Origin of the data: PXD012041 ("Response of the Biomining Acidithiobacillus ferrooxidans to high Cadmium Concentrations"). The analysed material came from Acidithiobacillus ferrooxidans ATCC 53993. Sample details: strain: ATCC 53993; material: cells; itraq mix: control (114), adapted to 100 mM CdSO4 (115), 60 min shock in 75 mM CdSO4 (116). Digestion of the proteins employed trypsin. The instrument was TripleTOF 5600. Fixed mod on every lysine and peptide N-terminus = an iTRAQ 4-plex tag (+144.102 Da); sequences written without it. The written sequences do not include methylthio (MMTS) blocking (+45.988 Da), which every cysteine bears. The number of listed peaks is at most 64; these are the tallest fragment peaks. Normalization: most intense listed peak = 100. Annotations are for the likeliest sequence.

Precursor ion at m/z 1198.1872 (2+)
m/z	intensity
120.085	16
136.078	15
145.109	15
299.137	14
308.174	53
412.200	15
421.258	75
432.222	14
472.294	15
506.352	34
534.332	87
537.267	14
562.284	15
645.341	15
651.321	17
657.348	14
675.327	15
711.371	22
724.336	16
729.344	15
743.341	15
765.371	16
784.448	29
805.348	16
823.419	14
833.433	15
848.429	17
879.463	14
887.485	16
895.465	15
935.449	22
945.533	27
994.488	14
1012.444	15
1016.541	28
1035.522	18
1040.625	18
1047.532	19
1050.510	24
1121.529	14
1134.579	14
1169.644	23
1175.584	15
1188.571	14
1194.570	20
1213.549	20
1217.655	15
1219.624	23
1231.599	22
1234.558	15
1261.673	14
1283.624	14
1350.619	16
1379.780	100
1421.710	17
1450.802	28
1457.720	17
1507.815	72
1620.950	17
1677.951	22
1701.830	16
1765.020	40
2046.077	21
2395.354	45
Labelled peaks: 136.078 immonium Y; 145.109 tag ion; 308.174 b1; 421.258 b2; 506.352 a3; 534.332 b3; 1040.625 y9; 1169.644 y10; 1379.780 y12; 1620.950 y15; 1677.951 y16; 1765.020 y17
Proposed peptide: YLLPSGLGAPLEQQLQALALR
Match confidence: 90%
Close rivals: none found
Modifications: only the fixed ones
Molecular formula: C107[13C]3H183N28[15N]O30
Error: -6.6 ppm
Measured neutral mass: 2394.360 Da
Stretches of unproven order: L7-A9, P10-L11, Q13-R21